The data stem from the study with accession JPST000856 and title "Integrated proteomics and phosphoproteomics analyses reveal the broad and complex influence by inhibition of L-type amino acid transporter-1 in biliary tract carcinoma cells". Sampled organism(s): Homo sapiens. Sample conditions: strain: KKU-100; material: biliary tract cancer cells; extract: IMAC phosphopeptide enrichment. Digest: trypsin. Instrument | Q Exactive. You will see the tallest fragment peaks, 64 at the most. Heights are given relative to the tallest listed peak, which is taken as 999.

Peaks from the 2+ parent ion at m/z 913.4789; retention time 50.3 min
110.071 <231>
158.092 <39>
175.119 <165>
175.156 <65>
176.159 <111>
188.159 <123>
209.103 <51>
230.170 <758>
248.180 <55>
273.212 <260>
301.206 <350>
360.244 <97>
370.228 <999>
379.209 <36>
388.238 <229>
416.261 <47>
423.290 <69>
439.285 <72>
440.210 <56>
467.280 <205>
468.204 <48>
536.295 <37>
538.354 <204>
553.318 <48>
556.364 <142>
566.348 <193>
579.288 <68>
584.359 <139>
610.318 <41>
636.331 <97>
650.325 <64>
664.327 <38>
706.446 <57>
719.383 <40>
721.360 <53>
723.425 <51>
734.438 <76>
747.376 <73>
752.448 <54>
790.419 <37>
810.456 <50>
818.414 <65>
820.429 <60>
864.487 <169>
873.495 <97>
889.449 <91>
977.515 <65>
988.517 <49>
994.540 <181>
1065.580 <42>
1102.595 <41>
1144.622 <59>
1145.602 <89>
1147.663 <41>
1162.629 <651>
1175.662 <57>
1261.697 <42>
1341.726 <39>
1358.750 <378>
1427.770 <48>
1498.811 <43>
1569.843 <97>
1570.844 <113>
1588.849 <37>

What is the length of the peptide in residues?
Peptide length = 16 residues.

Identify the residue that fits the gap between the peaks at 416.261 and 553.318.
Difference 137.057, in line with histidine (H) (residue mass 137.059).

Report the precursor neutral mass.
1824.943 Da, the result of (m/z minus 1.00728) times 2.

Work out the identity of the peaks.
110.071 is imm(H) | 158.092 is y1-NH3 | 175.119 is y1 | 209.103 is internal HA | 230.170 is cleaved tag | 273.212 is a1 | 301.206 is b1 | 370.228 is b2-H3PO4 | 379.209 is internal GLHA | 416.261 is y4 | 440.210 is a2 | 467.280 is b3-H3PO4 | 468.204 is b2 | 536.295 is y5-NH3 | 553.318 is y5 | 566.348 is b4-H3PO4 | 579.288 is internal PSSGLH | 636.331 is a4 | 664.327 is b4 | 723.425 is y7 | 734.438 is b6-H3PO4 | 810.456 is y8 | 864.487 is precursor-H3PO4(2+) | 977.515 is y10-NH3 | 994.540 is y10 | 1065.580 is y11 | 1144.622 is y12-H2O | 1145.602 is y12-NH3 | 1162.629 is y12 | 1175.662 is b11-H3PO4 | 1261.697 is y13 | 1341.726 is y14-NH3 | 1358.750 is y14 | 1427.770 is y15-H3PO4

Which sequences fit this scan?
[TMT6plex]-AS[Phospho]PVPAPSSGLHAAVR - secure, 99%

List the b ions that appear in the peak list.
b1, b2 and b4.